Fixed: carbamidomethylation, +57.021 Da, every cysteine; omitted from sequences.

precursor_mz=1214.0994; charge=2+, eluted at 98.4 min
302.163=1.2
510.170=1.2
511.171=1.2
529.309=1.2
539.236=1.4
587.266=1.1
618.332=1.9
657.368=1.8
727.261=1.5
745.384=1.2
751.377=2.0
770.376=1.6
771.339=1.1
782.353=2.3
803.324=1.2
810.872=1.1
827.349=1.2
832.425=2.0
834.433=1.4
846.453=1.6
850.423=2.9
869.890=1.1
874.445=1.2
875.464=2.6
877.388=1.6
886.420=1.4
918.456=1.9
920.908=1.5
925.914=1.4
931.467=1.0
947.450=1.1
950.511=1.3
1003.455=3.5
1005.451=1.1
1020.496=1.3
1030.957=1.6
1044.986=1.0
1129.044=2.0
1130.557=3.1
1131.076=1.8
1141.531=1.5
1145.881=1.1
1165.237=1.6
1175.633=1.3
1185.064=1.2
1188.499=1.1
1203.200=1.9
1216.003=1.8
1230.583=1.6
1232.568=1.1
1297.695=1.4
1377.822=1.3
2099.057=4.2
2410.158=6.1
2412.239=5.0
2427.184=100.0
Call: VAMFDDPVQQVFTVTMTELQK, probability 0.60
Labelled peaks: precursor 2427.184, b9 1003.455, y7 850.423, y7-H2O 832.425, y19^2 1129.044, b11 1230.583

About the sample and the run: Digested with trypsin. Spectrometer: timsTOF Pro.